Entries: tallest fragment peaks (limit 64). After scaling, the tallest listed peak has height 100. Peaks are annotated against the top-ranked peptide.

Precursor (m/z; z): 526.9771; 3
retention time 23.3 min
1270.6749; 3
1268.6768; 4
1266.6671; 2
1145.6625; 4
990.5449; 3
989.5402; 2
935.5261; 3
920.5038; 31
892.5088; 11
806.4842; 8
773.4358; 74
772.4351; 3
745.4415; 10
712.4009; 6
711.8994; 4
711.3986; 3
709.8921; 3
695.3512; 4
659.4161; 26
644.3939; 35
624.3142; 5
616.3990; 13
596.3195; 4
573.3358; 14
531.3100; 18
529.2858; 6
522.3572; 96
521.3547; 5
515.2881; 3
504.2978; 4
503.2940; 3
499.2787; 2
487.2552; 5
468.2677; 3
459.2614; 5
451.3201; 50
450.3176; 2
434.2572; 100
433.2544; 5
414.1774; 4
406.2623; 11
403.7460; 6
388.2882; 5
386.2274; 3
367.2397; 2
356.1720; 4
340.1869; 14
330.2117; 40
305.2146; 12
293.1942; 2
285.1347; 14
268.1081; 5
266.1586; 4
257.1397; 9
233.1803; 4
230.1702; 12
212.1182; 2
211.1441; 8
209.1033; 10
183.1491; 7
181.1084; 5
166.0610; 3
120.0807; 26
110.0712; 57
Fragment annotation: 451.32 (y1) | 522.36 (y2) | 659.42 (y3) | 330.21 (y3^2) | 806.48 (y4) | 403.75 (y4^2) | 935.53 (y5) | 468.27 (y5^2) | 1145.66 (y7) | 573.34 (y7^2) | 434.26 (b1) | 531.31 (b2) | 644.39 (b3) | 773.44 (b4) | 920.50 (b5) | 529.29 (b6^2) | 459.26 (y5-H2O^2) | 406.26 (a1) | 616.40 (a3) | 745.44 (a4) | 892.51 (a5) | 181.11 (internal HA-CO) | 183.15 (internal PL-CO) | 209.10 (internal HA) | 211.14 (internal PL) | 257.14 (internal FH-CO) | 285.13 (internal FH) | 340.19 (internal PLE) | 356.17 (internal FHA) | 414.18 (internal EFH) | 487.26 (internal PLEF) | 624.31 (internal PLEFH) | 695.35 (internal PLEFHA) | 110.07 (imm. H) | 120.08 (imm. F) | 305.21 (tag ion)
Call: (tmtpro)-EPLEFHAK(tmtpro)
Probability correct: 99%
Modified residues: a TMTpro tag on the N-terminus and a TMTpro tag on K8 | Calculated monoisotopic mass: 1577.9063 Da | Precursor error: +2.0 ppm | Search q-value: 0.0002 | From protein: CCAAT/enhancer-binding protein zeta (CEBPZ, Q03701) | Position in protein: 6-13 | Protein's organism: Homo sapiens | Order taken from the database: none

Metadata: Species sampled: Homo sapiens. Recorded for this sample: material: Merkel cell carcinoma cells. Proteins were cut into peptides with trypsin. For these measurements the instrument was Orbitrap Eclipse and fragmentation was done by HCD.